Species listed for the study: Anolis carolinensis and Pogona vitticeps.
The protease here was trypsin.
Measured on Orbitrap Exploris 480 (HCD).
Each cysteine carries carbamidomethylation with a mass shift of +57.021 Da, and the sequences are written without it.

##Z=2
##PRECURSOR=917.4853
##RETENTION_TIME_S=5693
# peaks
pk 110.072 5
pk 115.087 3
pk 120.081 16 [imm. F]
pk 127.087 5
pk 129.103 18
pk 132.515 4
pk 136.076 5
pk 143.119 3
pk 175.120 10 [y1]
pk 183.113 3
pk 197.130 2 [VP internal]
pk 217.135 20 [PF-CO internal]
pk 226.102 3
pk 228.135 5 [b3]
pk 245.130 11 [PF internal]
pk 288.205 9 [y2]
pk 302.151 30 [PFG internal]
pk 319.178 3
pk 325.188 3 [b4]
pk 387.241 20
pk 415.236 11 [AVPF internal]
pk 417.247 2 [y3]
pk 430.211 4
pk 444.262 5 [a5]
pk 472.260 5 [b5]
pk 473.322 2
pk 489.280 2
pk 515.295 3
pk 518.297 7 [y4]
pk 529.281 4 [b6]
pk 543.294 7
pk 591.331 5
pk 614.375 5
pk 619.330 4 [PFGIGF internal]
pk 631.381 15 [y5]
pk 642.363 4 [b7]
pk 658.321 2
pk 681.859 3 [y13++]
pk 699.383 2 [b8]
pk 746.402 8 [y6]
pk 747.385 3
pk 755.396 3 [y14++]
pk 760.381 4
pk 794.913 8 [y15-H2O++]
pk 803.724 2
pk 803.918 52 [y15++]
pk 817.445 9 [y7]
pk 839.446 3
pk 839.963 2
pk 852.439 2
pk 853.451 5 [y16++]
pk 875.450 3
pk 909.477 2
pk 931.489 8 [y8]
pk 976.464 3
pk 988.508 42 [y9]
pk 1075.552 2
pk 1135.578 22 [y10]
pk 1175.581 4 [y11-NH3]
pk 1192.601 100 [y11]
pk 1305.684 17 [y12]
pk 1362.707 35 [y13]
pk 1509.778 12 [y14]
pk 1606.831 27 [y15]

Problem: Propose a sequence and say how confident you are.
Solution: {"GAVPFGIGFGNADITELR": "high"}

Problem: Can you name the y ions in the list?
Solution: y1, y2, y3, y4, y5, y6, y7, y8, y9, y10, y11, y12, y13, y14, y15 and y16.

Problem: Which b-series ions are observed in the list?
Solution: b3, b4, b5, b6, b7 and b8.

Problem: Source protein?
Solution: Collagen alpha-3(VI) chain isoform X2 (COL6A3, A0A6J0UD58, Pogona vitticeps), residues 1164 to 1181.